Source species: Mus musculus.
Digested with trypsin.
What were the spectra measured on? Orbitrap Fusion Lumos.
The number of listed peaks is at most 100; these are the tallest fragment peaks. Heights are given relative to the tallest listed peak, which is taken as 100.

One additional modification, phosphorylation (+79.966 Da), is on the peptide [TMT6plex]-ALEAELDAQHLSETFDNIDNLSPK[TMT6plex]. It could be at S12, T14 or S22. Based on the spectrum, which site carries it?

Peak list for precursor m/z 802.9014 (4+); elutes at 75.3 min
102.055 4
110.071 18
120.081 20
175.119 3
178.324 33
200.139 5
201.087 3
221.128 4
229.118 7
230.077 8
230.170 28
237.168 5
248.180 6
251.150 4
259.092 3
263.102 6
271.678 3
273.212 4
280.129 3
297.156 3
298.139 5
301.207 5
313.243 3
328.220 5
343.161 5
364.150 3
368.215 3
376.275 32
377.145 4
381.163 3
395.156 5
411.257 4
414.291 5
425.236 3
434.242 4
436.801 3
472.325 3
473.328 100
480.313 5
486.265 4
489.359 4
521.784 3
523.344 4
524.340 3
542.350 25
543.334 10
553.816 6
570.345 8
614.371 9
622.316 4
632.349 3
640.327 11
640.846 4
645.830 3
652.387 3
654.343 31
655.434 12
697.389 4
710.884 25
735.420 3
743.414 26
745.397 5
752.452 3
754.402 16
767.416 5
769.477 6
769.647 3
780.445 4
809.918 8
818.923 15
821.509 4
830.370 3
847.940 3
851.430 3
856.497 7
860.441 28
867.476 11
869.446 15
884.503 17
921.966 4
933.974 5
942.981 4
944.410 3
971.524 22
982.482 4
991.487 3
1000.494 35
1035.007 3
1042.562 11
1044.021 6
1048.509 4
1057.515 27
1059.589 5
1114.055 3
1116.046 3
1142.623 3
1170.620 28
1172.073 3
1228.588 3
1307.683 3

The peptide is [TMT6plex]-ALEAELDAQHLSETFDNIDNLS[Phospho]PK[TMT6plex], with the modification on S22. b14²⁺ at 869.446, b16²⁺ at 1000.494 and b17²⁺ at 1057.515 can be explained by S22 but not by T14. Localization to S22 is in line with b12²⁺ at 754.402, b16²⁺ at 1000.494 and b17²⁺ at 1057.515; localization to S12 is not.

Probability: 99%
Assignments:
y2: 473.328
b16²⁺: 1000.494
y1: 376.275
b10²⁺: 654.343
b14-H2O²⁺: 860.441
b9: 1170.620
whole tag: 230.170
b17²⁺: 1057.515
b5: 743.414
y3-H3PO4: 542.350
b11²⁺: 710.884
b7: 971.524
immonium F: 120.081
immonium H: 110.071
y6-H3PO4: 884.503
b12²⁺: 754.402
b13²⁺: 818.923
b14²⁺: 869.446
y4-H3PO4: 655.434
y3: 640.327
b8: 1042.562
b3: 543.334
b4: 614.371
b13-H2O²⁺: 809.918
DN internal: 230.077
b6: 856.497
LD internal: 229.118
y5-H3PO4: 769.477
FD internal: 263.102
b15-H2O²⁺: 933.974
DNI internal: 343.161
b12-H2O²⁺: 745.397
b2: 414.291
b1: 301.207
y4-H3PO4²⁺: 328.220
y2²⁺: 237.168
immonium E: 102.055
b17-H2O²⁺: 1048.509
FDN internal: 377.145
y3-H2O: 622.316
b15²⁺: 942.981
HL internal: 251.150
y6: 982.482
a1: 273.212
b16-H2O²⁺: 991.487
y3-H3PO4²⁺: 271.678
EA internal: 201.087
a9: 1142.623
b18²⁺: 1114.055
b10: 1307.683
b10-NH3²⁺: 645.830
b20²⁺: 1228.588
TFD internal: 364.150